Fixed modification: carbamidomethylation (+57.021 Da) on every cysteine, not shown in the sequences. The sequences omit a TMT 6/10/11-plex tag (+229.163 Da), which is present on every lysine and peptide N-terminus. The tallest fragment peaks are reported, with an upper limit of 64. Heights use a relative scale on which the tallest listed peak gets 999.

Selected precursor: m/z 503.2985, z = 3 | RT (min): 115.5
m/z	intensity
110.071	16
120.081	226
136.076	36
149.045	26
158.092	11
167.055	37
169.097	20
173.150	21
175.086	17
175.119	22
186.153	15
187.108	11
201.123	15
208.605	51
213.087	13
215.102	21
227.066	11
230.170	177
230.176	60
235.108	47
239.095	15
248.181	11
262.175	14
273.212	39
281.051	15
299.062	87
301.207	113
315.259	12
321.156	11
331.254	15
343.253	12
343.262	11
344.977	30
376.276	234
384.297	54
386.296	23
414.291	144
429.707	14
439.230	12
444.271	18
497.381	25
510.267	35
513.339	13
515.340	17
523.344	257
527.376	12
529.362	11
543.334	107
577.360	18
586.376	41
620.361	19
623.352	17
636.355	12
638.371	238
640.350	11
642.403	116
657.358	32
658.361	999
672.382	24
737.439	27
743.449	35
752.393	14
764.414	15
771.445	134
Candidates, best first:
  ALEDLVDFK | high, 99%
Mods: only the fixed ones; Chemical formula: C64[13C]8H116N12[15N]2O20; Matched intensity: 72%; Backbone bonds with an ion: 8 of 8; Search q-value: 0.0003; Source protein: Proliferation marker protein Ki-67 (MKI67, P46013); Protein positions: 2555-2563; Taxon: Homo sapiens
Peak annotations: 658.36 b4, 523.34 y2, 638.37 y3, 376.28 y1, 120.08 immonium F, 230.17 whole tag, 414.29 b2, 771.45 b5, 301.21 b1, 543.33 b3, 273.21 a1, 743.45 a5, 737.44 y4, 386.30 a2, 215.10 internal VD, 620.36 y3-H2O, 515.34 a3, 262.18 y2^2, 187.11 internal VD-CO, 640.35 b4-H2O

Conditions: In terms of species, the sample is from Homo sapiens. Experimental condition: run type: fraction series; material: cells; fraction: 4. Protease for the digest: trypsin. The peptide ions were fragmented by HCD; the mass spectrometer was Q Exactive HF.